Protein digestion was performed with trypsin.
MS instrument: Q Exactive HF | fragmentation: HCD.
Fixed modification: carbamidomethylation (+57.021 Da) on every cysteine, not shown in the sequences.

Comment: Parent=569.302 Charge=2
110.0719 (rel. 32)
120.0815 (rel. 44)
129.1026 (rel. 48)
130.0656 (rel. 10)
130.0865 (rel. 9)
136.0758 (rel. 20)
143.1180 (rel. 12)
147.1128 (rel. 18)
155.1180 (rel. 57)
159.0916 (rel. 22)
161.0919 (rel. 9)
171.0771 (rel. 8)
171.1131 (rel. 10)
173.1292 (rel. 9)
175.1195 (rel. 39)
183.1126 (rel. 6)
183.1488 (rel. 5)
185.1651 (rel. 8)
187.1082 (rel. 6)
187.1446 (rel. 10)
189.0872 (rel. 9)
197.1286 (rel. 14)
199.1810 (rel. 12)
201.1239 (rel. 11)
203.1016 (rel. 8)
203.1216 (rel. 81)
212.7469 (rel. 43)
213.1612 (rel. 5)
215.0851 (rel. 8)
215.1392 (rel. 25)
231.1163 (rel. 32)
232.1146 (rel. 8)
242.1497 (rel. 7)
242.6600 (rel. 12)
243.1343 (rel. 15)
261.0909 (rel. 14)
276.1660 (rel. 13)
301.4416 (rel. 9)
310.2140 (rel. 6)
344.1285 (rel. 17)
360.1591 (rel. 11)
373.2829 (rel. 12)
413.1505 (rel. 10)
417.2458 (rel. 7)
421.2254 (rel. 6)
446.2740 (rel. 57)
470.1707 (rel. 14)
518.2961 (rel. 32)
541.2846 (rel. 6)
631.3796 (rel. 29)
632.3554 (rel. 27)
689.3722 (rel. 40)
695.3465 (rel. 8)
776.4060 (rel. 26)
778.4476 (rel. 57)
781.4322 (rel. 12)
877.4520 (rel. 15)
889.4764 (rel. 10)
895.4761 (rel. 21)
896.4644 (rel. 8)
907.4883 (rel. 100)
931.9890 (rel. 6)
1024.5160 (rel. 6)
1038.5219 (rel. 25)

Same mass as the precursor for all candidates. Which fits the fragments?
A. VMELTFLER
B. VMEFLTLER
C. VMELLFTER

Pick B, VMEFLTLER. Count the b and y ions that match: 7 for A, 9 for B and 6 for C.

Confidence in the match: near certain
Assignments:
  120.08 imm(F)
  175.12 y1
  203.12 a2
  231.12 b2
  360.16 b3
  417.25 y3
  518.30 y4
  631.38 y5
  778.45 y6
  889.48 y7-H2O
  907.49 y7
  1038.52 y8
Probably co-isolated: CVTSGWGLTR (2+, m/z 568.78): y2 276.17, y4 446.27, y5 632.36, y6 689.37, y7 776.41, y8 877.45